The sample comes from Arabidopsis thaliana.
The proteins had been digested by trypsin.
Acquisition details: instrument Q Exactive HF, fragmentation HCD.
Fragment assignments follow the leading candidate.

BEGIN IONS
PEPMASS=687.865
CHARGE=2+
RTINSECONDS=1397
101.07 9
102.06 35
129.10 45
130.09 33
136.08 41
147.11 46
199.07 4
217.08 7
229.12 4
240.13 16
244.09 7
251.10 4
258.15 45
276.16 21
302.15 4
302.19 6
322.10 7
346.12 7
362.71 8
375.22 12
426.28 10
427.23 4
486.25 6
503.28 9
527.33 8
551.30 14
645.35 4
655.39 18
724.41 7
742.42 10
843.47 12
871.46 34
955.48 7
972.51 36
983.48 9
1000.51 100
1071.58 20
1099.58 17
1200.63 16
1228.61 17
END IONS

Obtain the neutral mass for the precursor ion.
In daltons, 1373.715, from (m/z − 1.00728) × 2.

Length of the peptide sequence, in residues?
12 residues in total.

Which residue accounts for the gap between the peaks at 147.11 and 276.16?
For a gap of 129.05, the match is glutamate (E), with residue mass 129.04.

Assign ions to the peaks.
147.11 y1 +K | 276.16 y2 +E | 375.22 y3 +V | 426.28 b4 | 527.33 b5 +T | 655.39 b6 +Q | 742.42 b7 +S | 871.46 b8 +E | 1000.51 b9 +E | 1099.58 b10 +V | 1228.61 b11 +E | 129.10 y1-H2O | 130.09 y1-NH3 | 258.15 y2-H2O | 486.25 y4-H2O | 1200.63 y11-H2O | 724.41 b7-H2O | 362.71 b7-H2O++ | 427.23 b8-H2O++ | 983.48 b9-NH3 | 843.47 a8 | 972.51 a9 | 1071.58 a10 | 199.07 internal SE-H2O | 217.08 internal SE | 229.12 internal EV | 346.12 internal SEE | 101.07 Q immonium | 102.06 E immonium

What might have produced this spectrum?
* RGIVTQSEEVEK (99%)

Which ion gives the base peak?
m/z 1000.51 is assigned as b9, that is, the first 9 residues (RGIVTQSEE), charge 1+.

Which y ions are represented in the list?
y1, y2 and y3.